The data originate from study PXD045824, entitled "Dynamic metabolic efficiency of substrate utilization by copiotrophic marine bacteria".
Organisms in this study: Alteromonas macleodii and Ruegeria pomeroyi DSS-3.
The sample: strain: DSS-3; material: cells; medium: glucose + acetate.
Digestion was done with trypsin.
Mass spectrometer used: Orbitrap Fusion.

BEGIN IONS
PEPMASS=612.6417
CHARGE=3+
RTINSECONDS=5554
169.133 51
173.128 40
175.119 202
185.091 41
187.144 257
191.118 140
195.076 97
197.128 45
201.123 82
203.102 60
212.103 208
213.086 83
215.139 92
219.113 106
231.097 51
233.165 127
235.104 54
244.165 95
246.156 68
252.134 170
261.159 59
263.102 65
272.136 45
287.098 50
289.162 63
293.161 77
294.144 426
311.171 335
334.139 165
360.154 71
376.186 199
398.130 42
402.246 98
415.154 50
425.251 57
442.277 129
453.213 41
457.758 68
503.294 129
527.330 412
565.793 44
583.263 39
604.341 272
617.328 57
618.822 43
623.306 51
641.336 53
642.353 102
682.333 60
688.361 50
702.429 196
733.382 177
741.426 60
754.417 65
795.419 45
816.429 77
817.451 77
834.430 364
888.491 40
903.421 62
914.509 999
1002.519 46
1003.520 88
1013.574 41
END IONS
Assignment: IFDLQGNDVTETTLNR 0.99
Mods: none | Monoisotopic mass: 1834.9061 Da | Mass error: -1.5 ppm | Share of listed intensity explained: 25% | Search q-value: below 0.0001 | Protein's organism: Ruegeria pomeroyi
Peak identities:
  175.12 y1
  289.16 y2
  402.25 y3
  503.29 y4
  604.34 y5
  733.38 y6
  834.43 y7
  261.16 b2
  376.19 b3
  617.33 b5
  903.42 b8
  272.14 y2-NH3
  233.17 a2
  287.10 int GND
  415.15 int QGND
Further peaks fit a co-eluting peptide: NPVPDFIPVAR [z=2] - b2 212.10, y2 246.16, b3 311.17, y4 442.28, y6 702.43, y7 817.45, y8 914.51, y9 1013.57